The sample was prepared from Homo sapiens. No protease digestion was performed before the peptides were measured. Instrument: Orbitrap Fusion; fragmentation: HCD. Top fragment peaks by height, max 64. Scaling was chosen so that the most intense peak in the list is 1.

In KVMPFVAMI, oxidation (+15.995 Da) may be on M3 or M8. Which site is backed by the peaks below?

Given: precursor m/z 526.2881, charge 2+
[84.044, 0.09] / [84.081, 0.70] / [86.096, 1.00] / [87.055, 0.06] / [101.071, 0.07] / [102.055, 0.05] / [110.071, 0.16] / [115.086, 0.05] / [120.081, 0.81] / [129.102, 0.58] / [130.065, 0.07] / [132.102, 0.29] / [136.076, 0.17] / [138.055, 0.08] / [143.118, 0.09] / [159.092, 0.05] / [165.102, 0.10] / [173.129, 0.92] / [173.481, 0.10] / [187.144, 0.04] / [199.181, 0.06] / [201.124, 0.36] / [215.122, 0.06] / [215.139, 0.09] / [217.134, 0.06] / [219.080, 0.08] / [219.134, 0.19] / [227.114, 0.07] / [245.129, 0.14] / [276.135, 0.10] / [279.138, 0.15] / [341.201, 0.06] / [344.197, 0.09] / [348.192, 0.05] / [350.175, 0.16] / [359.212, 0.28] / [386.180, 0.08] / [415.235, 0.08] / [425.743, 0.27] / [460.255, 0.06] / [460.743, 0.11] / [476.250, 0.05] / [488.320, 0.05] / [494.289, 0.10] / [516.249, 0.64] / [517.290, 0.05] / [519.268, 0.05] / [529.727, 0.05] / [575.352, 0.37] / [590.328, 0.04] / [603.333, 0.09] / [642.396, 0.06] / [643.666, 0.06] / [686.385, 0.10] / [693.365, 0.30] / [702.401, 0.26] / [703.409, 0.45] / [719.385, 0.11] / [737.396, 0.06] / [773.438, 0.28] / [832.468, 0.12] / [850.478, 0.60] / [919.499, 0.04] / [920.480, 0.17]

The modified residue is M8: KVMPFVAM(ox)I. Ion(s) b3 at 359.212, y6 at 693.365 and b7 at 773.438: match for M8, no match for M3.

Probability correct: 99%
Fragment matches: 84.081 imm K-17, 86.096 imm L/I, 120.081 imm F, 132.102 y1, 215.139 y2-64, 279.138 y2, 341.201 b3-18, 344.197 PFV internal, 350.175 y3, 359.212 b3, 415.235 PFVA internal, 460.743 b8^2, 494.289 precursor-64^2, 603.333 b5, 693.365 y6, 702.401 b6, 773.438 b7, 920.480 b8
Probably mixed in: SLFQSRISL, 2+, precursor 525.80. Ions: 201.124 b2, 219.134 y2, 348.192 b3, 476.250 b4, 488.320 y4, 575.352 y5, 703.409 y6, 719.385 b6, 832.468 b7, 850.478 y7, 919.499 b8